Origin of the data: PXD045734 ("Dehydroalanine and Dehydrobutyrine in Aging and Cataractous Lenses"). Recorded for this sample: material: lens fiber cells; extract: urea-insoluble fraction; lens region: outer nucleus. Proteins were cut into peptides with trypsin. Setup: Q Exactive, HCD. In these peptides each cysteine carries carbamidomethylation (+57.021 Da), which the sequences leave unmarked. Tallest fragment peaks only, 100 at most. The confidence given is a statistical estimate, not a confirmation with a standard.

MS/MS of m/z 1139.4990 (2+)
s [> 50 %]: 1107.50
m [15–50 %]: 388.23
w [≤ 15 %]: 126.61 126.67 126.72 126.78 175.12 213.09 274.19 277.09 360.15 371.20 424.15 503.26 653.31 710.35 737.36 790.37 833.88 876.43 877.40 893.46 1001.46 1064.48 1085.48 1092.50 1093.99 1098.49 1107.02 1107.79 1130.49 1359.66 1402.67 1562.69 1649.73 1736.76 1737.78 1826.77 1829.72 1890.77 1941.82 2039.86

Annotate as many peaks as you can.
175.12: y1+, 213.09: b2-CH4SO+, 274.19: y2+, 277.09: b2+, 360.15: b3-CH4SO+, 371.20: y3-NH3+, 388.23: y3+, 424.15: b3+, 503.26: y4+, 653.31: y11-NH3++, 710.35: y12++, 737.36: y6+, 790.37: y13++, 833.88: y14++, 876.43: y7-NH3+, 877.40: y15++, 893.46: y7+, 1001.46: y17++, 1092.50: y9-NH3+, 1107.50: p-CH4SO++, 1130.49: p-H2O++, 1402.67: y12-NH3+, 1562.69: y13-NH3+, 1649.73: y14-NH3+, 1736.76: y15-NH3+, 1826.77: b16-CH4SO+, 1890.77: b16+

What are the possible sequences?
M[Oxidation]EFTSSCPNVSERSFDNVR
Assignment confidence: almost certain